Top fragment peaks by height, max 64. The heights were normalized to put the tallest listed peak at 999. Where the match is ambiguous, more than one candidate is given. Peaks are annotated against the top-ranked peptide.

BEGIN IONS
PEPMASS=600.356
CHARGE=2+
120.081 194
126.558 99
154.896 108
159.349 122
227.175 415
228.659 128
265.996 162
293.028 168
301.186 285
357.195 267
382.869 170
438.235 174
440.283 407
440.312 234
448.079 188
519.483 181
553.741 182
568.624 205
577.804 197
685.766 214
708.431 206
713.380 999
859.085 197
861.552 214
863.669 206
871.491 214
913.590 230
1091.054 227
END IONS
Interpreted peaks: 301.19 = y3; 713.38 = y7; 357.20 = y7 2+; 227.18 = b2; 120.08 = immonium F
Peptide candidates: {"ILLFPSEVPGK": "90%"}
Molecular formula: C58H94N12O15 | Calculated monoisotopic mass: 1198.6962 Da | Cleavages seen: 3 of 10

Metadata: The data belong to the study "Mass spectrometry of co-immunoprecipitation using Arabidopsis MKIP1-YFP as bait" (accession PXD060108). In terms of species, the sample is from Arabidopsis thaliana. The sample: strain: Col-0; extract: anti-YFP co-immunoprecipitate. Digested with trypsin. Spectra from Q Exactive. The peak lists were processed by MaxQuant, which moves fragments of known charge to their 1+ m/z.